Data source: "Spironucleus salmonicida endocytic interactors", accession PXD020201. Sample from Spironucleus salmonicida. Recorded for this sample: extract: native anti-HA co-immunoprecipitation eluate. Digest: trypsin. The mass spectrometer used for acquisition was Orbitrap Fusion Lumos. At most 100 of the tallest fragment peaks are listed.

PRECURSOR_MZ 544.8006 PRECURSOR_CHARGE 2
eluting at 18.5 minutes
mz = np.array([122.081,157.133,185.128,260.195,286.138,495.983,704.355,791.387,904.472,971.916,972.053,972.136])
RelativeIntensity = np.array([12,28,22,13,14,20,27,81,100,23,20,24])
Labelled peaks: y6 704.355 | y7 +S 791.387 | y8 +L 904.472 | b2 +AI 185.128 | a2 157.133
Suggested sequence: AILSNQTDVK [0.90]
Modified residues: none
Monoisotopic mass: 1087.5873 Da
Precursor mass error: -0.6 ppm
Bond coverage: 3 of 9
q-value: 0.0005
Protein: Long chain fatty acid CoA ligase (SS50377_17341, V6LQK5)
Residues: 225-234
Neutral mass: 1087.587 Da
Order not shown by the fragments: A1-I2, N5-K10